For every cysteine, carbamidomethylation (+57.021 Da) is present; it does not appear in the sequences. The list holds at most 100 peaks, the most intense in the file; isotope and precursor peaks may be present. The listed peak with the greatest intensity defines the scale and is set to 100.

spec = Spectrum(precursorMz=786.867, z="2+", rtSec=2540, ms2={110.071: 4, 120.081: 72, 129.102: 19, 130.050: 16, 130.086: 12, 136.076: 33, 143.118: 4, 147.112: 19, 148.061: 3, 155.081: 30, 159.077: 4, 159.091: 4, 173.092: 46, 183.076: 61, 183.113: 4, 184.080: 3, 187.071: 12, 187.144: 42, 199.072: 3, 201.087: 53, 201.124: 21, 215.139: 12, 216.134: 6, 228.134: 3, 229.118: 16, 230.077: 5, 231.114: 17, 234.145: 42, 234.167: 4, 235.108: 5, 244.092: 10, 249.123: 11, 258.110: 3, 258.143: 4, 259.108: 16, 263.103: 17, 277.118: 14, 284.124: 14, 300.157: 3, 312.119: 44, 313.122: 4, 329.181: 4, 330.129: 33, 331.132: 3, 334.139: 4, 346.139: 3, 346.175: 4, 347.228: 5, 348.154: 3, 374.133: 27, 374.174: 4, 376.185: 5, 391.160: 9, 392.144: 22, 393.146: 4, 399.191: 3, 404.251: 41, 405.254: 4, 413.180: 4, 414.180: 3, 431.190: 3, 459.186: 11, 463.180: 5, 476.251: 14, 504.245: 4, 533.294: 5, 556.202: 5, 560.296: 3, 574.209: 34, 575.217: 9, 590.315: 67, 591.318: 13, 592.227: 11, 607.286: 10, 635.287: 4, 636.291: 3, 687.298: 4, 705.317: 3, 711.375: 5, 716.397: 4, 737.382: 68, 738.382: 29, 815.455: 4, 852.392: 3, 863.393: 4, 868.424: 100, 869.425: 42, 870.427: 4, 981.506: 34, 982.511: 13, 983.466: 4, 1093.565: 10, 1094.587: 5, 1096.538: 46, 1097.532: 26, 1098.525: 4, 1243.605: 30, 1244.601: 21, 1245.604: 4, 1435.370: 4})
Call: EAEFDIMFGEGISK (prob. 0.99)
Elemental formula: C70H105N15O24S
Cleavages seen: 12 of 13
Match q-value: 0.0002
Order taken from the database: E1-A2
Fragment ions:
147.112 y1
234.145 y2
347.228 y3
404.251 y4
533.294 y5
590.315 y6
737.382 y7
868.424 y8
981.506 y9
1096.538 y10
1243.605 y11
201.087 b2
330.129 b3
592.227 b5
705.317 b6
129.102 y1-H2O
130.086 y1-NH3
216.134 y2-H2O
183.076 b2-H2O
312.119 b3-H2O
459.186 b4-H2O
574.209 b5-H2O
687.298 b6-H2O
173.092 a2
159.077 internal GE-CO
183.113 internal IS-H2O
187.071 internal GE
201.124 internal IS
229.118 internal DI
235.108 internal FD-CO
244.092 internal GEG
249.123 internal EF-CO
258.143 internal GIS
259.108 internal EF-H2O
263.103 internal FD
277.118 internal EF
300.157 internal EGI
334.139 internal FGE
348.154 internal AEF
374.133 internal EFD-H2O
376.185 internal FDI
391.160 internal FGEG
392.144 internal EFD
463.180 internal AEFD
120.081 Imm-F
184.080 b2-H2O isotope
313.122 b3-H2O isotope
331.132 b3 isotope
393.146 internal EFD isotope
405.254 y4 isotope
575.217 b5-H2O isotope
591.318 y6 isotope
738.382 y7 isotope
869.425 y8 isotope
870.427 y8 2nd isotope
982.511 y9 isotope
1097.532 y10 isotope
1098.525 y10 2nd isotope
1244.601 y11 isotope
1245.604 y11 2nd isotope

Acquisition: Conditions of this sample: organism: Helicobacter pylori. Protease for the digest: trypsin.